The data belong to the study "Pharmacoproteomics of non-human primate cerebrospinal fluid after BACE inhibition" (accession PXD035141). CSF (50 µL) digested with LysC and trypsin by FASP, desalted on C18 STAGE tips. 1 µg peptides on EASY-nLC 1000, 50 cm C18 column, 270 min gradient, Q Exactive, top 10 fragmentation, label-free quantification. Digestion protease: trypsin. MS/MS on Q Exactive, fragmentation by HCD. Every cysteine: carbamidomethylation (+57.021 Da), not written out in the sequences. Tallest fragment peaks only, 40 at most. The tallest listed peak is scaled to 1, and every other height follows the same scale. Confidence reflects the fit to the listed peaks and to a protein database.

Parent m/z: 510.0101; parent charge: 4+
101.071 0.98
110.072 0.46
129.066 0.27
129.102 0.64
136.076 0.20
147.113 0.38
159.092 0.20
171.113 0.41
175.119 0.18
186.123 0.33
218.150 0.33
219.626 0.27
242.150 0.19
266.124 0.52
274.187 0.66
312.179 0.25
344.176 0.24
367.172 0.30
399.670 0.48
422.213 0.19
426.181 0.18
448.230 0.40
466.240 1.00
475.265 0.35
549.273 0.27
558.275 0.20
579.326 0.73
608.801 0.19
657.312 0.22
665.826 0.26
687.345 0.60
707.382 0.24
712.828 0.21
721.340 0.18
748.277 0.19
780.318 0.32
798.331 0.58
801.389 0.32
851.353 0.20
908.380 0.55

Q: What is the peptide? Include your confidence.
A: HQTVLQNTEGKNPDAWAK (prob. 0.99)

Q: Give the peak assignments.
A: 466.240 b4 | 101.071 immonium Q | 579.326 b5 | 129.102 y1-H2O | 687.345 y6 | 266.124 b2 | 110.072 immonium H | 448.230 b4-H2O | 147.113 y1 | 475.265 y4 | 186.123 internal-GK | 218.150 y2 | 801.389 y7 | 367.172 b3 | 549.273 y10-H2O(2+) | 665.826 y12(2+) | 707.382 b6 | 344.176 y6(2+) | 657.312 y12-NH3(2+) | 558.275 y10(2+) | 159.092 immonium W | 242.150 internal-LQ | 608.801 y11(2+) | 721.340 y13-NH3(2+)

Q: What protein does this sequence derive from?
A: Serotransferrin (TF, F7DHR8), residues 554 to 571.

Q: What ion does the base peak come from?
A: For m/z 466.240, the assignment is b4: the first 4 residues (HQTV), charge 1+.

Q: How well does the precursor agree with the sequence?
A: The m/z calculates to 510.0092, so the error is +1.8 ppm.

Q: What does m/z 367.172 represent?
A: m/z 367.172 is labelled b3, which refers to the first 3 residues (HQT), charge 1+.